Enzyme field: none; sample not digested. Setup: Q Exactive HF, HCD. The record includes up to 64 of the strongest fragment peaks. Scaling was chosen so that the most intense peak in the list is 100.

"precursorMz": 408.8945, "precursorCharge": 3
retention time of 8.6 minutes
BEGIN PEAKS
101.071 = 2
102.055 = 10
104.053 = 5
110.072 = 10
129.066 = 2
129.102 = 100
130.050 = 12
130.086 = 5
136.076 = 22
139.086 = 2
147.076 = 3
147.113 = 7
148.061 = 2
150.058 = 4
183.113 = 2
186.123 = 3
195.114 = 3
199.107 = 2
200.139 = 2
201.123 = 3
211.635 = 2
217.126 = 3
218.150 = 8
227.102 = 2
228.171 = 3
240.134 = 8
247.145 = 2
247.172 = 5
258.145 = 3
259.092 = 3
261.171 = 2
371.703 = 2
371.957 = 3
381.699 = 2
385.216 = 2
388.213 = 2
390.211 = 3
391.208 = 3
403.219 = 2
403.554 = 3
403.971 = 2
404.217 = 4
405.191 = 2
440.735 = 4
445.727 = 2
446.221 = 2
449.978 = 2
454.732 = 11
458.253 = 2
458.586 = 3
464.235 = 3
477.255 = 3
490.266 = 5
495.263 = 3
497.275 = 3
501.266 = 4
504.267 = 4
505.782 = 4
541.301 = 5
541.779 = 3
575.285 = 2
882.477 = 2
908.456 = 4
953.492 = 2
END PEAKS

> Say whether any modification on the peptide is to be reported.
Nope.

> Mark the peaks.
102.055 (immonium E); 110.072 (immonium H); 200.139 (y2-H2O); 201.123 (y2-NH3); 211.635 (b3²⁺); 218.150 (y2); 261.171 (b4²⁺); 381.699 (b6-NH3²⁺); 390.211 (b6²⁺); 403.219 (p-NH3³⁺); 403.554 (p-NH3³⁺ iso1); 445.727 (b7-H2O²⁺); 446.221 (b7-NH3²⁺); 454.732 (b7²⁺); 495.263 (b8-H2O²⁺); 504.267 (b8²⁺); 908.456 (b7)

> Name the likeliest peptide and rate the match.
* KRHVEEEVKA (0.99)